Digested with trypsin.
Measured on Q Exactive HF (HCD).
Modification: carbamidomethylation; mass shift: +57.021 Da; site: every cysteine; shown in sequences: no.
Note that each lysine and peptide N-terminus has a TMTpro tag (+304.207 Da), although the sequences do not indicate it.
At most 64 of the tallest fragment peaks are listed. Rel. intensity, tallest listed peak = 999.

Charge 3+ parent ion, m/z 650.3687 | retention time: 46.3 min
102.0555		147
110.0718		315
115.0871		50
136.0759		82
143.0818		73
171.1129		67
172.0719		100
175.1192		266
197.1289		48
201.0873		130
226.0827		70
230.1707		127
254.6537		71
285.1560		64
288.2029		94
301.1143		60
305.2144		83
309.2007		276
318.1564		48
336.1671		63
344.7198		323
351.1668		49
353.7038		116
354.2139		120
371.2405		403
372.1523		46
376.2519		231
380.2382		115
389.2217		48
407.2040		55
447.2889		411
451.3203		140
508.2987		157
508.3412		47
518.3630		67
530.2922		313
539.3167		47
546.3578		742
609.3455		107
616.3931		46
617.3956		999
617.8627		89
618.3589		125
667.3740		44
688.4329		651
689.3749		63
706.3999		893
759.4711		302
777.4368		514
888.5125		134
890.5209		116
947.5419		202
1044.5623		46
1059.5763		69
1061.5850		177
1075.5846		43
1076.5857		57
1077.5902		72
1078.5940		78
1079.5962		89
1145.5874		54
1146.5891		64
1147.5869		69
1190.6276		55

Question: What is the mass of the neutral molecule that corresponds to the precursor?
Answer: (m/z − 1.00728) × 3 = 1948.084 Da.

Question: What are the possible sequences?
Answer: AAVAAAENGLAPTHPVR
Assignment confidence: secure
Alternatives: none

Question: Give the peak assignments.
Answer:
175.1192,y1
371.2405,y3
508.2987,y4
254.6537,y4++
609.3455,y5
706.3999,y6
353.7038,y6++
777.4368,y7
389.2217,y7++
890.5209,y8
947.5419,y9
1061.5850,y10
1190.6276,y11
376.2519,b1
447.2889,b2
546.3578,b3
617.3956,b4
688.4329,b5
759.4711,b6
888.5125,b7
1059.5763,b9
354.2139,y3-NH3
689.3749,y6-NH3
1044.5623,y10-NH3
518.3630,a3
115.0871,internal AA-CO
143.0818,internal AA
171.1129,internal AV
172.0719,internal NG
197.1289,internal PV
201.0873,internal AE
285.1560,internal NGL
301.1143,internal ENG
318.1564,internal PTH-H2O
336.1671,internal PTH
372.1523,internal AENG
407.2040,internal APTH
102.0555,immonium E
110.0718,immonium H
305.2144,intact tag